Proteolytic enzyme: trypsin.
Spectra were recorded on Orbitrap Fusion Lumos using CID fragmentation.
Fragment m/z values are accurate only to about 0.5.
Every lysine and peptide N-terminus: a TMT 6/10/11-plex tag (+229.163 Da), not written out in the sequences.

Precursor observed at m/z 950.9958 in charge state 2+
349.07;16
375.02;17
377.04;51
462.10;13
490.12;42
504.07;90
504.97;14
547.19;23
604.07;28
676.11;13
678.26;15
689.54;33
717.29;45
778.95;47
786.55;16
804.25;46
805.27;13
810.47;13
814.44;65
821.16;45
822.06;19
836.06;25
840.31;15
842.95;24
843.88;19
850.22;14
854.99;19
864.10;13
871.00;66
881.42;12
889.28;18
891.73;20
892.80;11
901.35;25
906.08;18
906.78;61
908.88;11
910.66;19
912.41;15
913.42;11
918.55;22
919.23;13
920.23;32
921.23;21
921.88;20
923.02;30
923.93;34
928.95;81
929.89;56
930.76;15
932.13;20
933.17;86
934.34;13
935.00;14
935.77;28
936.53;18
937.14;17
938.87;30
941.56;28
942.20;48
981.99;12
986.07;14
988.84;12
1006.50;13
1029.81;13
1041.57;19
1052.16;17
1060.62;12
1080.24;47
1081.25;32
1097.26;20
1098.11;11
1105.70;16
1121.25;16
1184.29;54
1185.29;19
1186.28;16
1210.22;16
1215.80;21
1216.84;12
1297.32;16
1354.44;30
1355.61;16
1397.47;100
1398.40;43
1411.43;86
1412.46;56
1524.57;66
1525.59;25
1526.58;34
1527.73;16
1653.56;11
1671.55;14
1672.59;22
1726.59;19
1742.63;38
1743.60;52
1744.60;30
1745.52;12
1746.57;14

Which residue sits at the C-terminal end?
R, that is, arginine.

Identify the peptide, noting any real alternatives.
- FIGGLSFETTDESLR (confidence 99%)

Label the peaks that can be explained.
349.07 = a1 | 375.02 = y3 | 377.04 = b1 | 462.10 = a2 | 490.12 = b2 | 504.07 = y4 | 504.97 = y4 iso1 | 547.19 = b3 | 604.07 = b4 | 717.29 = b5 | 804.25 = b6 | 805.27 = b6 iso1 | 821.16 = y7 | 822.06 = y7 iso1 | 1080.24 = b8 or y9-NH3 | 1097.26 = y9 | 1098.11 = y9 iso1 | 1184.29 = y10 | 1185.29 = y10 iso1 | 1297.32 = y11 | 1354.44 = y12 | 1355.61 = y12 iso1 | 1397.47 = b11 | 1398.40 = b11 iso1 | 1411.43 = y13 | 1412.46 = y13 iso1 | 1524.57 = y14 | 1525.59 = y14 iso1 | 1526.58 = b12 | 1527.73 = b12 iso1 | 1726.59 = b14

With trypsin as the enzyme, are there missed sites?
Zero missed sites.

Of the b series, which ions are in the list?
b1, b2, b3, b4, b5, b6, b11, b12 and b14.